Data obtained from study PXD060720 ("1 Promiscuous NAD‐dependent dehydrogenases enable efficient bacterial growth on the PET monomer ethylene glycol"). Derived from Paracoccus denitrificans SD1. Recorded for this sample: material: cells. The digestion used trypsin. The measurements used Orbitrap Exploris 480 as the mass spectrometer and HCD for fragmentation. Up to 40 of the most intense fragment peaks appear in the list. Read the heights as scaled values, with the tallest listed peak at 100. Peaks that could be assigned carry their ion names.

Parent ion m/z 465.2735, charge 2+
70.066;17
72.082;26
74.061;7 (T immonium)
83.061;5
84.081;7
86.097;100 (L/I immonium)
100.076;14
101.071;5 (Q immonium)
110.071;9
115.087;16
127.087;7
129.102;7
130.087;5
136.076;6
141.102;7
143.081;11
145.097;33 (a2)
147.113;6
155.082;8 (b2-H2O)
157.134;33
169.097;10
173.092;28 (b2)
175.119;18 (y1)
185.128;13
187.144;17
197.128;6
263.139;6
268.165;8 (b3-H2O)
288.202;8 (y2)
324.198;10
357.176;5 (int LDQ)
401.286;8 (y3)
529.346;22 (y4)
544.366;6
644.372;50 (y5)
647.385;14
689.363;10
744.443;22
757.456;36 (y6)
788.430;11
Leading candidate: ATLDQIIR
How sure: 99%
PTMs: none | Formula: C40H72N12O13 | Error: -1.9 ppm | Intensity explained: 53% | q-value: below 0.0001 | Source protein: 4-hydroxy-3-methylbut-2-en-1-yl diphosphate synthase (flavodoxin) (ispG, A1B323) | Protein positions: 48-55 | Species: Paracoccus denitrificans | Measured neutral mass: 928.532 Da | Residues whose order the peaks leave open: A1-T2